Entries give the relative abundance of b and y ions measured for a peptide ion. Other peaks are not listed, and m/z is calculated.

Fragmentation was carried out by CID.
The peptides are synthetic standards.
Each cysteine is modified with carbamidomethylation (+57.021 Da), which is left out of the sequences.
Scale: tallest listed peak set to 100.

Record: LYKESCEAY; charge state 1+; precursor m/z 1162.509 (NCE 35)
- 405.250 (3) "b3"
- 534.292 (20) "b4"
- 542.192 (2) "y4"
- 621.324 (8) "b5"
- 629.224 (2) "y5"
- 758.266 (2) "y6"
- 781.355 (18) "b6"
- 886.361 (47) "y7"
- 910.398 (44) "b7"
- 981.435 (100) "b8"
- 1049.424 (5) "y8"

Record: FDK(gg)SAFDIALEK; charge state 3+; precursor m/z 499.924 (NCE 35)
- 147.113 (1) "y1"
- 263.103 (18) "b2"
- 276.155 (5) "y2"
- 287.184 (13) "y5^2"
- 296.640 (1) "b4^2"
- 332.158 (12) "b5^2"
- 344.697 (9) "y6^2"
- 389.239 (31) "y3"
- 405.693 (46) "b6^2"
- 418.232 (86) "y7^2"
- 460.277 (100) "y4"
- 463.206 (41) "b7^2"
- 505.241 (6) "b3"
- 519.748 (37) "b8^2"
- 555.267 (20) "b9^2"
- 573.361 (52) "y5"
- 592.273 (7) "b4"
- 611.809 (5) "b10^2"
- 618.335 (22) "y10^2"
- 663.310 (50) "b5"
- 676.330 (12) "b11^2"
- 688.388 (92) "y6"
- 810.378 (14) "b6"
- 835.456 (24) "y7"
- 906.493 (1) "y8"
- 925.405 (20) "b7"
- 1109.526 (1) "b9"

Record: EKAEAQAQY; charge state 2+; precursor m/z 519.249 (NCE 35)
- 182.081 (64) "y1"
- 258.145 (6) "b2"
- 310.140 (28) "y2"
- 329.182 (9) "b3"
- 364.682 (29) "b7^2"
- 381.177 (87) "y3"
- 428.712 (67) "b8^2"
- 454.727 (10) "y8^2"
- 458.225 (37) "b4"
- 509.235 (35) "y4"
- 529.262 (10) "b5"
- 580.273 (57) "y5"
- 657.320 (59) "b6"
- 709.315 (10) "y6"
- 728.357 (41) "b7"
- 780.352 (37) "y7"
- 856.416 (100) "b8"
- 908.447 (1) "y8"

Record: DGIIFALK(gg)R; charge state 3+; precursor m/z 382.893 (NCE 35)
- 173.056 (4) "b2"
- 175.119 (2) "y1"
- 209.132 (2) "y2^2"
- 265.674 (8) "y3^2"
- 286.140 (19) "b3"
- 301.193 (8) "y4^2"
- 374.727 (42) "y5^2"
- 399.224 (3) "b4"
- 417.257 (5) "y2"
- 431.269 (100) "y6^2"
- 486.779 (1) "b8^2"
- 487.811 (13) "y7^2"
- 516.322 (3) "y8^2"
- 530.341 (4) "y3"
- 546.292 (7) "b5"
- 601.378 (7) "y4"
- 617.329 (4) "b6"
- 748.446 (2) "y5"

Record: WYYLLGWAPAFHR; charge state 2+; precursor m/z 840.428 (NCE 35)
- 312.178 (3) "y2"
- 350.150 (7) "b2"
- 459.246 (3) "y3"
- 513.213 (14) "b3"
- 527.783 (2) "y9^2"
- 530.283 (1) "y4"
- 584.325 (2) "y10^2"
- 626.297 (12) "b4"
- 627.336 (69) "y5"
- 665.856 (17) "y11^2"
- 698.373 (49) "y6"
- 739.381 (18) "b5"
- 747.388 (2) "y12^2"
- 796.403 (13) "b6"
- 884.453 (30) "y7"
- 941.474 (100) "y8"
- 982.482 (14) "b7"
- 1053.519 (21) "b8"
- 1054.558 (39) "y9"
- 1167.642 (14) "y10"
- 1221.609 (2) "b10"
- 1330.705 (7) "y11"
- 1368.678 (3) "b11"
- 1505.736 (5) "b12"

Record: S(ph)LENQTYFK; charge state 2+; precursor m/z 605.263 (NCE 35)
- 279.650 (2) "y4^2"
- 281.090 (20) "b2"
- 294.181 (62) "y2"
- 410.132 (32) "b3"
- 457.245 (40) "y3"
- 465.222 (12) "y7^2"
- 521.764 (3) "y8^2"
- 524.175 (10) "b4"
- 558.292 (60) "y4"
- 652.234 (27) "b5"
- 686.351 (21) "y5"
- 753.281 (7) "b6"
- 800.394 (100) "y6"
- 916.345 (12) "b7"
- 929.436 (39) "y7"
- 1042.520 (1) "y8"
- 1063.413 (6) "b8"

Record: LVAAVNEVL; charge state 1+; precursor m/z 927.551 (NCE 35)
- 355.234 (3) "b4"
- 454.302 (4) "b5"
- 474.256 (2) "y4"
- 568.345 (4) "b6"
- 573.324 (1) "y5"
- 644.361 (3) "y6"
- 697.388 (47) "b7"
- 715.398 (6) "y7"
- 796.456 (100) "b8"
- 814.467 (4) "y8"

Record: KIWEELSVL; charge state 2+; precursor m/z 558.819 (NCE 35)
- 231.170 (11) "y2"
- 242.186 (11) "b2"
- 318.202 (16) "y3"
- 428.266 (32) "b3"
- 431.286 (16) "y4"
- 443.737 (14) "b7^2"
- 493.271 (57) "b8^2"
- 686.351 (19) "b5"
- 689.372 (11) "y6"
- 799.435 (65) "b6"
- 875.451 (24) "y7"
- 886.467 (38) "b7"
- 985.535 (100) "b8"